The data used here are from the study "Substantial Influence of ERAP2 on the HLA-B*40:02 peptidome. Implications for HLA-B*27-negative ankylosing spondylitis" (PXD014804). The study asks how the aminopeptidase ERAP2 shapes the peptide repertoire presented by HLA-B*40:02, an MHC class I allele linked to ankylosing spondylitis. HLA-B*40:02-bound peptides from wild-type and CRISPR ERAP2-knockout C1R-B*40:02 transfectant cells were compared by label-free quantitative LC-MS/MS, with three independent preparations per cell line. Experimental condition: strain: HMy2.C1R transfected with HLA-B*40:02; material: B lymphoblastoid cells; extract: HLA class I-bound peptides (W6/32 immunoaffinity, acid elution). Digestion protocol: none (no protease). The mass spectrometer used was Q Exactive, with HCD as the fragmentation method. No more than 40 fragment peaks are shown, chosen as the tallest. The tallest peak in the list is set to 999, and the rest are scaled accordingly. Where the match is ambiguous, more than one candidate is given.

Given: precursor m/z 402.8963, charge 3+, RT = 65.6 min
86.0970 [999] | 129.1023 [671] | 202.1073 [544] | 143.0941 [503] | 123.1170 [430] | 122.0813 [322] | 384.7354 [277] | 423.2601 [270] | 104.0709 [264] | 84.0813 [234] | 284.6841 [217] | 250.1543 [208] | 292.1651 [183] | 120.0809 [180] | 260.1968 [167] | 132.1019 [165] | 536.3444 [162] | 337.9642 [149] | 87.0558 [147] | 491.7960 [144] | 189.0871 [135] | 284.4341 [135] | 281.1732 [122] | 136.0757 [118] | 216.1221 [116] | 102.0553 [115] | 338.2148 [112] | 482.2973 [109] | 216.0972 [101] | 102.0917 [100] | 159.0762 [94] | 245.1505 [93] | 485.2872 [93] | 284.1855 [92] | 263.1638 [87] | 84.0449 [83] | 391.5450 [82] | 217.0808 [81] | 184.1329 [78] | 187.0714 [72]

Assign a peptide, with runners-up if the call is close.
1. NEADKIIYKL (fairly confident)

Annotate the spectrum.
imm(E-H2O) at 84.0449; imm(K-NH3) at 84.0813; imm(L/I) at 86.0970; a1+ at 87.0558; imm(E) at 102.0553; y1+ at 132.1019; imm(Y) at 136.0757; a2+ at 216.0972; y2+ at 260.1968; y3+ at 423.2601; y8++ at 482.2973; y4+ at 536.3444

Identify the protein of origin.
Intermembrane lipid transfer protein VPS13C (VPS13C, Q709C8), residues 240 to 249.